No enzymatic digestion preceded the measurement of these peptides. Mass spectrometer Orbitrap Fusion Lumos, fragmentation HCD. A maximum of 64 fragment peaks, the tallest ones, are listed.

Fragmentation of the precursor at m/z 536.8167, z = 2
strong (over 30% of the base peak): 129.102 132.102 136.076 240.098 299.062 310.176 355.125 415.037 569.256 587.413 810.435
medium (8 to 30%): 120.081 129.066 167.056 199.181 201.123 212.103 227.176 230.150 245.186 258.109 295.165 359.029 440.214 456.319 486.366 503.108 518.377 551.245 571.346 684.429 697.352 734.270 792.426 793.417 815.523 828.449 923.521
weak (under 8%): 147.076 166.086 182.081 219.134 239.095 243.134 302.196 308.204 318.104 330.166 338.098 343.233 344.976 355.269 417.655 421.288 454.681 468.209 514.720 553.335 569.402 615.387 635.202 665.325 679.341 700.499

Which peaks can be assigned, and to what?
y1	132.102
y2-18	227.176
b2-18	240.098
y2	245.186
b2	258.109
int(DLT)	330.166
int(LTK)	343.233
b3-18	355.125
int(KLL)	355.269
int(LTKL)	456.319
b4-18	468.209
y4	486.366
b5-18	569.256
y5-18	569.402
y5	587.413
b6-18	697.352
y6	700.499
b7-18	810.435
y7	815.523
b7	828.449
b8-18	923.521

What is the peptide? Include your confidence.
{"EQDLTKLLL": 0.99}

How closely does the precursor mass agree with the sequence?
Since the calculated m/z is 536.8161, the error works out to +1.2 ppm.

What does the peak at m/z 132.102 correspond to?
At m/z 132.102: y1, corresponding to the last residue (L), charge 1+.

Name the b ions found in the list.
b2 and b7.

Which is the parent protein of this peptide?
Signal transducer and activator of transcription 6 (STAT6, P42226), residues 799 to 807.